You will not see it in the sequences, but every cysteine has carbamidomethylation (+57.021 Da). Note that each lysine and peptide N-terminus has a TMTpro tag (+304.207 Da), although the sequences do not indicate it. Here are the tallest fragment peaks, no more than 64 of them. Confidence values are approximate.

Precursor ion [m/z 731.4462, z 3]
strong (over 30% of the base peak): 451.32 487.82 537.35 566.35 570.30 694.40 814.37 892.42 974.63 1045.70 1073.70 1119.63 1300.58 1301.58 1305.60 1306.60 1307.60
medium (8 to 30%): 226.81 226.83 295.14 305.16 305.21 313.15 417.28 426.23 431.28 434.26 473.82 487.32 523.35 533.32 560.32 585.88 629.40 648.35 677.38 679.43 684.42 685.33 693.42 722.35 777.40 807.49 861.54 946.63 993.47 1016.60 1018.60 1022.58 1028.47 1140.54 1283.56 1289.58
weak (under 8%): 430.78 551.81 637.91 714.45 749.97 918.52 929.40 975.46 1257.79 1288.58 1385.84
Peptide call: RVTTVLVPSQLQDK
Confidence: very high
Mods: only the fixed ones
Elemental formula: C85[13C]14H172N22[15N]4O28
Mass error: -0.8 ppm
Measured neutral mass: 2191.317 Da
Order not fixed by the main ion series: R1-V5
Peaks accounted for:
295.14	int. PSQ-H2O
305.21	whole tag
313.15	int. PSQ
426.23	int. PSQL
431.28	b5 2+
451.32	y1
487.82	b6 2+
537.35	b7 2+
551.81	y7-NH3 2+
560.32	y7 2+
566.35	y2
585.88	b8 2+
629.40	b9 2+
677.38	y3-NH3
684.42	b10-H2O 2+
693.42	b10 2+
694.40	y3
749.97	b11 2+
807.49	y4
861.54	b5
918.52	y5-NH3
946.63	a6
974.63	b6
1022.58	y6
1045.70	a7
1073.70	b7
1119.63	y7
1257.79	b9
1385.84	b10
Likely interfering peptide: EVDEDTFFR, charge 2, m/z 731.36; its peaks: b2 533.32, y4 570.30, b3 648.35, y5 685.33, b4 777.40, y6 814.37, b5 892.42, y7 929.40, b6 993.47, y8 1028.47, b7 1140.54

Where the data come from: The digestion used trypsin. Acquisition was done on Orbitrap Fusion Lumos.